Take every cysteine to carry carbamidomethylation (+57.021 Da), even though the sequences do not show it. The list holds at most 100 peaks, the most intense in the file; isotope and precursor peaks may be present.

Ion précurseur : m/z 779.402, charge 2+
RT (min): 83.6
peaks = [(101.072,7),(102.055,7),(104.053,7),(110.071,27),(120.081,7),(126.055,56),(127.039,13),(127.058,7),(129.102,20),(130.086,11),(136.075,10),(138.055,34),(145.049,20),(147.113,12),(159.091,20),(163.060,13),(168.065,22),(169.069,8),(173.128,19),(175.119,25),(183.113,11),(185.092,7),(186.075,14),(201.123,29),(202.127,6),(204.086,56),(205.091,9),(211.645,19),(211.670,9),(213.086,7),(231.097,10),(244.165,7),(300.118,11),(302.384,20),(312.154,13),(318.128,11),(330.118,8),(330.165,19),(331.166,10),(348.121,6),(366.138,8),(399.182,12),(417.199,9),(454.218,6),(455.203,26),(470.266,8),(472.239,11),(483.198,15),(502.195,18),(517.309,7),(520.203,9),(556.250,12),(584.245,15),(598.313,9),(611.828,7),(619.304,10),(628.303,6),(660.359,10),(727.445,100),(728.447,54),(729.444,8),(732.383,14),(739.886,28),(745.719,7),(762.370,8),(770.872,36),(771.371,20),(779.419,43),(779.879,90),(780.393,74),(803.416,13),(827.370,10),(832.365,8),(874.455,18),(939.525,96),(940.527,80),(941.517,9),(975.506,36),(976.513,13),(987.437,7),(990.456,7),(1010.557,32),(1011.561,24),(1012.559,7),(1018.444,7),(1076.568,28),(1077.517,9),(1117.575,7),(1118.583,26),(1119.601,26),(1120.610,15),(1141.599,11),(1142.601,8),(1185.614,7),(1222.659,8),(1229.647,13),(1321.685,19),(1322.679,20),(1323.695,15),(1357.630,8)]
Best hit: VTESMAPDPLTLQR
Certainty: 0.99
Modifications: none | Formula: C66H112N18O23S | Order taken from the database: V1-T2, P7-D8, P9-L10, T11-Q13
Matched peaks: y1 at 175.12 | y4 at 517.31 | y6 at 727.45 | y8 at 939.53 | y8++ at 470.27 | y9 at 1010.56 | y10 at 1141.60 | b2 at 201.12 | b3 at 330.17 | b4 at 417.20 | b2-H2O at 183.11 | b3-H2O at 312.15 | b4-H2O at 399.18 | a2 at 173.13 | int TES-H2O at 300.12 | int TES at 318.13 | int ESM at 348.12 | immonium Q at 101.07 | immonium E at 102.06 | immonium M at 104.05 | b2 isotope at 202.13 | y6 isotope at 728.45 | y6 2nd isotope at 729.44 | y8 isotope at 940.53 | y8 2nd isotope at 941.52 | y9 isotope at 1011.56 | y9 2nd isotope at 1012.56 | y10 isotope at 1142.60

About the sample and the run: Species in the dataset: Mus musculus and Rattus norvegicus. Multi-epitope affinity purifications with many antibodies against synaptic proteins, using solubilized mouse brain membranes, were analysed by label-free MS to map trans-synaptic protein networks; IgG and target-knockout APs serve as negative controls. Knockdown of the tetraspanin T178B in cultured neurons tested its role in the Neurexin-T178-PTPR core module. The protease here was trypsin. Which fragmentation method? HCD.